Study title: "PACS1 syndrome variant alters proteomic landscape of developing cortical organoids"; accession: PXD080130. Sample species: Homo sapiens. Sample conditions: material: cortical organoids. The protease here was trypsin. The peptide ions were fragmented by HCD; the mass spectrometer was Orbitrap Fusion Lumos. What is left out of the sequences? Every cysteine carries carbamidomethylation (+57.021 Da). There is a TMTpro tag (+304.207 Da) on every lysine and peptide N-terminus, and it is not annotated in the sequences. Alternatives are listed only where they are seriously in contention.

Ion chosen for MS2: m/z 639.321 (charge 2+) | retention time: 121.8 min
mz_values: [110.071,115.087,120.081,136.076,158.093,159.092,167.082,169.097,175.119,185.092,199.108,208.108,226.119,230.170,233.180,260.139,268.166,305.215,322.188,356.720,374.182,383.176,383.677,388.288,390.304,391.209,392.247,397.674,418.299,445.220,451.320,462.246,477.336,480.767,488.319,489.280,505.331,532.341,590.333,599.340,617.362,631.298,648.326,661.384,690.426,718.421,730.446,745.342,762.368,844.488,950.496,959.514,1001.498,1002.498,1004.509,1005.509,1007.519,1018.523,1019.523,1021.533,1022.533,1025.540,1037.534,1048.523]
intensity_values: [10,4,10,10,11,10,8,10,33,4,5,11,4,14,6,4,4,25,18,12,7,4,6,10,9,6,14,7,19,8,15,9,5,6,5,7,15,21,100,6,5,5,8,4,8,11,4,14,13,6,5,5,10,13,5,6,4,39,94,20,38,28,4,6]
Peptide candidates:
- INWAS(+79.97)FR (99%)
Modifications: phosphorylation on S5
Chemical formula: C50[13C]7H86N13[15N]2O16P
Calculated mass: 1276.6290 Da
Share of listed intensity explained: 37%
Precursor neutral mass: 1276.627 Da
Residues whose order the peaks leave open: A4-S5
Ions assigned: 120.08 -> imm. F, 158.09 -> y1-NH3, 159.09 -> imm. W, 175.12 -> y1, 305.22 -> whole tag, 322.19 -> y2, 390.30 -> a1, 391.21 -> y3-H3PO4, 418.30 -> b1, 462.25 -> y4-H3PO4, 532.34 -> b2, 590.33 -> precursor-H3PO4²⁺, 648.33 -> y5-H3PO4, 690.43 -> a3, 718.42 -> b3, 762.37 -> y6-H3PO4